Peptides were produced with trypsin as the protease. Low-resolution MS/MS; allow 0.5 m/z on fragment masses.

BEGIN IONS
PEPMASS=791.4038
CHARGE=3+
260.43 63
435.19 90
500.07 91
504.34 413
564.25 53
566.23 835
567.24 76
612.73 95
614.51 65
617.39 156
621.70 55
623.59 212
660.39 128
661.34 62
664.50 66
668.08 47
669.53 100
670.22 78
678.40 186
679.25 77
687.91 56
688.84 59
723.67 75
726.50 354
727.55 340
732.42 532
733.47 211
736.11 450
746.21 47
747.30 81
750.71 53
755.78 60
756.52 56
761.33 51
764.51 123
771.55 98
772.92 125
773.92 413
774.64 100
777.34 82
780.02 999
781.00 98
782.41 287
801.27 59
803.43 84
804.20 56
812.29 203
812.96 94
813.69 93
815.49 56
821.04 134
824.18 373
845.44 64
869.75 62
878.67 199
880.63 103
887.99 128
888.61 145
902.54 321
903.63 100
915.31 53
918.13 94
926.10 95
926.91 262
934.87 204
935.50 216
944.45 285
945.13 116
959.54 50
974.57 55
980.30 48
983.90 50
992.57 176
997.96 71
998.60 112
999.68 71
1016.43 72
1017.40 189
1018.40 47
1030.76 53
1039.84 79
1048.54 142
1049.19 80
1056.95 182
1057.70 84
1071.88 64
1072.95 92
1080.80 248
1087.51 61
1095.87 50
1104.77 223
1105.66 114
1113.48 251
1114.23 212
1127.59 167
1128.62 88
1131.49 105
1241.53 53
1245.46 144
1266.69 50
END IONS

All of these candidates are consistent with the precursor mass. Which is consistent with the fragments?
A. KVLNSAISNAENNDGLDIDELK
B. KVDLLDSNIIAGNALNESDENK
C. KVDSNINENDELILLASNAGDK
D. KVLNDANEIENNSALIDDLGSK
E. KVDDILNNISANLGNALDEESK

Select A (KVLNSAISNAENNDGLDIDELK). Matching b and y ions: 36 for A, 11 for B, 9 for C, 16 for D and 2 for E.

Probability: 0.99
Annotation:
m/z 566.23: y_10(2+)
m/z 732.42: y_6
m/z 736.11: b_14(2+)
m/z 504.34: y_4
m/z 824.18: y_15(2+)
m/z 726.50: b_7
m/z 902.54: y_8
m/z 1104.77: b_21-H2O(2+)
m/z 623.59: y_11(2+)
m/z 733.47: y_6 isotope
m/z 934.87: b_18(2+)
m/z 878.67: b_17(2+)
m/z 678.40: b_13(2+)
m/z 1056.95: b_20(2+)
m/z 992.57: b_19(2+)
m/z 1127.59: b_11
m/z 617.39: y_5
m/z 821.04: b_16(2+)
m/z 764.51: b_15(2+)
m/z 998.60: b_10
m/z 1131.49: y_10
m/z 880.63: y_16(2+)
m/z 903.63: y_8 isotope
m/z 669.53: b_13-H2O(2+)
m/z 771.55: y_14-H2O(2+)
m/z 926.10: b_18-H2O(2+)
m/z 1072.95: y_20(2+)
m/z 500.07: b_10(2+)
m/z 1128.62: b_11 isotope
m/z 1016.43: y_19(2+)
m/z 999.68: b_10 isotope
m/z 845.44: y_7
m/z 687.91: y_12(2+)
m/z 564.25: b_11(2+)
m/z 959.54: y_18(2+)